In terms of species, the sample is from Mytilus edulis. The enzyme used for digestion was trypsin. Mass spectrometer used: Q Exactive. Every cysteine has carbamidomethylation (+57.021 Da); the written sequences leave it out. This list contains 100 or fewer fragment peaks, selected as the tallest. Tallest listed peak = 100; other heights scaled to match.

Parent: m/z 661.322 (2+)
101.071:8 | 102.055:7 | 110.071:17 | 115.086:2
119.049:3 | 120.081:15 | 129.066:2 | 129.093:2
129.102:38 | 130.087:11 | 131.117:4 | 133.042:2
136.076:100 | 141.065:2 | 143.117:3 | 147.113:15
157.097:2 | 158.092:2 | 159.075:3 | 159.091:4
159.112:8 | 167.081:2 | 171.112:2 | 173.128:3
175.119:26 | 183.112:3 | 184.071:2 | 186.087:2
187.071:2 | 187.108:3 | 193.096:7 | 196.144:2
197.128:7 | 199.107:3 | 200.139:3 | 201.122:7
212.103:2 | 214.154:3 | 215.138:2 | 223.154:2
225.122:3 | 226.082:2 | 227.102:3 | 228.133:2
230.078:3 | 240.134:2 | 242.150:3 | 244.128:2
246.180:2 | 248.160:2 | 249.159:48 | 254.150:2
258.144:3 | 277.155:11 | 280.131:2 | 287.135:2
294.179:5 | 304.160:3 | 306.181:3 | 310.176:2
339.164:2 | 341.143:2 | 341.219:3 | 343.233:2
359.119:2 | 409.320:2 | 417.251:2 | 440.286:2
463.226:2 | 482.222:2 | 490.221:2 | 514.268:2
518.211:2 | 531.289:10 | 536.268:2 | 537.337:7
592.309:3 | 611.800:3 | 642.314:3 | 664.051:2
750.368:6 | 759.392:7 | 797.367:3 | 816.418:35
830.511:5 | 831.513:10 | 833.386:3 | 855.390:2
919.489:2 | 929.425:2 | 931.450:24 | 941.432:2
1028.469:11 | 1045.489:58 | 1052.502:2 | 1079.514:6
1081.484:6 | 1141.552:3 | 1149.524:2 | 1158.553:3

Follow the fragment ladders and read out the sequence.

The precursor ion at m/z 661.322 carries charge 2+, so its neutral mass is 1320.629 Da.

The y-ion series, read from the C-terminus, with a start of 19.018 (water plus a proton):
y1 175.119: +156.101 = R
y2 304.160: +129.041 = E
y3 417.251: +113.091 = L/I
y4 531.289: +114.038 = N
y6 759.392: +228.103 = tentatively D + L/I, or E + V, or M + P, or N + N, order unknown
y7 816.418: +57.026 = G
y8 931.450: +115.032 = D
y9 1045.489: +114.039 = N
The gap from the last y ion to the whole peptide (MH+) is 276.15, which corresponds to tentatively L/I + Y, order unknown

Reading, N- to C-terminus: {276.15}NDG{228.103}NLER (unresolved stretches are given as masses). L stands for leucine or isoleucine, which have the same mass.

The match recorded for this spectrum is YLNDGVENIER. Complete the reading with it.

276.15 = YL (calculated 276.147)
228.103 = VE (calculated 228.111)
Total: 1320.631 Da calculated, 1320.629 Da from the precursor.

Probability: 99%
Fragment annotation:
* 175.119 = y1
* 304.160 = y2
* 417.251 = y3
* 531.289 = y4
* 759.392 = y6
* 816.418 = y7
* 931.450 = y8
* 1045.489 = y9
* 1158.553 = y10
* 277.155 = b2
* 158.092 = y1-NH3
* 287.135 = y2-NH3
* 514.268 = y4-NH3
* 642.314 = y5-H2O
* 1028.469 = y9-NH3
* 1141.552 = y10-NH3
* 249.159 = a2
* 129.102 = int(GV-CO)
* 157.097 = int(GV)
* 200.139 = int(LN-CO)
* 228.133 = int(LN)
* 230.078 = int(ND)
* 102.055 = immonium E
* 136.076 = immonium Y